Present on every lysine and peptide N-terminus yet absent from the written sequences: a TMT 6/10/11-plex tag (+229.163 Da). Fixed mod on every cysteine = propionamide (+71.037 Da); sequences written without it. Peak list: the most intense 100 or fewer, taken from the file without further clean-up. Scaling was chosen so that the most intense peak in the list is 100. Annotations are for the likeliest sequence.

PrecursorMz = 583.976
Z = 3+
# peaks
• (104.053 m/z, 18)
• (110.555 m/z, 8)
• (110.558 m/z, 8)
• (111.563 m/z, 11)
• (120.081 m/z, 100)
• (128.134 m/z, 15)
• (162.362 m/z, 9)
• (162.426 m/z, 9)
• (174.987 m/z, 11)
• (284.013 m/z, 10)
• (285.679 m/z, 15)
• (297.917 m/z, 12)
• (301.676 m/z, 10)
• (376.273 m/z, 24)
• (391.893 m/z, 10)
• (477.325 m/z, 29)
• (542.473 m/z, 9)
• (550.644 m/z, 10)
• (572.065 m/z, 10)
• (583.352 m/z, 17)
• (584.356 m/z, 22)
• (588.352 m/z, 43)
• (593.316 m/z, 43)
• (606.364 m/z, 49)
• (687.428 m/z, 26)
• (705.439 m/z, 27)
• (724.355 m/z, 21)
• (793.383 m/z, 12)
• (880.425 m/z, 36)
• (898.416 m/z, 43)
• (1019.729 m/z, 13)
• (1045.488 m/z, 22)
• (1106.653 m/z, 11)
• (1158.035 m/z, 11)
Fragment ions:
| m/z | ion |
|---|---|
| 376.273 | y1 |
| 477.325 | y2 |
| 606.364 | y3 |
| 705.439 | y4 |
| 593.316 | b3 |
| 724.355 | b4 |
| 898.416 | b6 |
| 1045.488 | b7 |
| 588.352 | y3-H2O |
| 687.428 | y4-H2O |
| 793.383 | b5-H2O |
| 880.425 | b6-H2O |
| 104.053 | immonium M |
| 120.081 | immonium F |
| 128.134 | reporter |
Call: SFEMSSFVETK (prob. 0.99)
Mods: only the fixed ones
Elemental formula: C73[13C]8H126N14[15N]2O24S
Calculated mass: 1748.9061 Da
Explained intensity: 70%
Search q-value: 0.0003
Neutral mass: 1748.906 Da

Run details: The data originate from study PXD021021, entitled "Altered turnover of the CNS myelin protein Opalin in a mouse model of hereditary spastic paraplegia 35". Sampled organism(s): Mus musculus. The enzyme used for digestion was trypsin. Instrument | LTQ Orbitrap Velos. The peak lists were processed by MaxQuant, which moves fragments of known charge to their 1+ m/z.